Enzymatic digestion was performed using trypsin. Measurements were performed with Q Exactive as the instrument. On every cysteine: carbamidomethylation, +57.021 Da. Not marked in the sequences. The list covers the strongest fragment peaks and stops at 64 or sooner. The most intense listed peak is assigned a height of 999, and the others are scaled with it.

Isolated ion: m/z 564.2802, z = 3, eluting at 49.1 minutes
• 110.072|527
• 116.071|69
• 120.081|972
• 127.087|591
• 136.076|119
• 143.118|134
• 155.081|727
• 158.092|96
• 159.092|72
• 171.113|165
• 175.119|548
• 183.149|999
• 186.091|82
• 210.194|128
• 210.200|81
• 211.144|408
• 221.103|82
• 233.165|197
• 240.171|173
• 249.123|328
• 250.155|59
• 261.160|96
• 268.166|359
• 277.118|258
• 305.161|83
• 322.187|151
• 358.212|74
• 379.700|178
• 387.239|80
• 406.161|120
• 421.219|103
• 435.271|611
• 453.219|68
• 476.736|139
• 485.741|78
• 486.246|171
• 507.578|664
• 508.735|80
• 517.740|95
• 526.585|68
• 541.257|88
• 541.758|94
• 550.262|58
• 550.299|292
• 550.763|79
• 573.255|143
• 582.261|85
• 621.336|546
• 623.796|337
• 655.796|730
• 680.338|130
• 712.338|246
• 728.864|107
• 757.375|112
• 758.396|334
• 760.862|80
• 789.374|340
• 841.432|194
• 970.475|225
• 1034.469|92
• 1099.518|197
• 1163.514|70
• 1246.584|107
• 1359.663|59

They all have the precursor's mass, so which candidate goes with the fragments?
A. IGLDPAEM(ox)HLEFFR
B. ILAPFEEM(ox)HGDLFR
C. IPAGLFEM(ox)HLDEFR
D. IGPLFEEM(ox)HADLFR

D (IGPLFEEM(ox)HADLFR). For the b and y ions, the match counts are 5 for A, 5 for B, 4 for C and 18 for D.

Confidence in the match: 99%
Peak annotations:
- 183.149: int(PL-28)
- 120.081: Imm-F
- 655.796: y10(2+)
- 155.081: int(GP)
- 507.578: y12(3+)
- 435.271: y3
- 127.087: int(GP-28)
- 175.119: y1
- 621.336: y5
- 110.072: Imm-H
- 211.144: int(PL)
- 268.166: b3
- 789.374: y13(2+)
- 623.796: y10-64(2+)
- 758.396: y6
- 249.123: int(FE-28)
- 550.299: y4
- 277.118: int(FE)
- 712.338: y11(2+)
- 970.475: y8-64
- 1099.518: y9-64
- 233.165: int(LF-28)
- 841.432: y7-64
- 379.700: y6(2+)
- 240.171: a3
- 171.113: b2
- 322.187: y2
- 573.255: y9-18(2+)
- 143.118: a2
- 680.338: y11-64(2+)
- 406.161: int(FEE)
- 757.375: y13-64(2+)
- 1246.584: y10-64
- 728.864: y12-64(2+)
- 421.219: y7-64(2+)
- 261.160: int(LF)
- 158.092: y1-17
- 517.740: y8(2+)
- 1034.469: y8
- 582.261: y9(2+)
- 305.161: y2-17
- 508.735: y8-18(2+)
- 760.862: y12(2+)
- 550.763: y9-64(2+)+i
- 485.741: y8-64(2+)
- 358.212: int(PLF)
- 1163.514: y9
- 453.219: y7(2+)
- 526.585: y13(3+)
- 250.155: b3-18
- 1359.663: y11-64
- 550.262: y9-64(2+)